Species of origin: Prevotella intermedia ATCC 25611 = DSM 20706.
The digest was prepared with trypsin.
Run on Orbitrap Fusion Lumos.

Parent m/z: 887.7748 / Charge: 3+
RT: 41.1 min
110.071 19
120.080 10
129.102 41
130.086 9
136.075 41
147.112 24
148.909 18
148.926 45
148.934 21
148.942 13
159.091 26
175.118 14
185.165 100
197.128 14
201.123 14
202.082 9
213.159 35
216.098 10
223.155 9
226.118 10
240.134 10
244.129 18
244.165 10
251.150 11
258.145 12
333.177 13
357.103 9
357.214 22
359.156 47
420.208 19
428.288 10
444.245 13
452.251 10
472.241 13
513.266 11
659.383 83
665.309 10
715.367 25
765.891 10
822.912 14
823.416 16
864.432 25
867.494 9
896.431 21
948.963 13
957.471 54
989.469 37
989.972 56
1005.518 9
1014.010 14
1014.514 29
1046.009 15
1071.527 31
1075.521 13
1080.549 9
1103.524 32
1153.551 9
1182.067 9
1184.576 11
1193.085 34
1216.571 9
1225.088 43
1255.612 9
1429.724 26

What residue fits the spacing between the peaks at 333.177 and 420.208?
A gap of 87.031 fits serine (S), residue mass 87.032.

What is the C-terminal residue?
It is lysine (K).

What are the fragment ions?
129.102  y1-H2O
130.086  y1-NH3
147.112  y1
159.091  imm W
185.165  a2
213.159  b2
216.098  ASG internal
226.118  VSG-H2O internal
244.129  VSG internal
258.145  y2-H2O
333.177  y3
357.214  b4
359.156  SGVD internal
420.208  y4
665.309  y7
715.367  y14(2+)
765.891  y15(2+)
822.912  y16(2+)
823.416  y16(2+) iso1
864.432  y17-CH4SO(2+)
896.431  y17(2+)
957.471  y18-CH4SO(2+)
989.469  y18(2+)
989.972  y18(2+) iso1
1014.010  y19-CH4SO(2+)
1014.514  y19-CH4SO(2+) iso1
1046.009  y19(2+)
1071.527  y20-CH4SO(2+)
1075.521  y11
1103.524  y20(2+)
1184.576  b23-H2O(2+)
1193.085  y23-CH4SO(2+)
1216.571  y23-NH3(2+)
1225.088  y23(2+)
1429.724  y14

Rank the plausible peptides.
LVSGVDIWM(+15.99)NTPTRPLEASGTSGEK
P(correct): 99%

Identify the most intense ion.
The peak at m/z 185.165 is assigned to a2, which represents the first 2 residues (LV), charge 1+, minus CO.

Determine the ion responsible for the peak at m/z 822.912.
What appears at m/z 822.912 is y16(2+), namely the last 16 residues (NTPTRPLEASGTSGEK), charge 2+.

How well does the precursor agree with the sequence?
The m/z calculates to 887.7778, so the error is -3.4 ppm.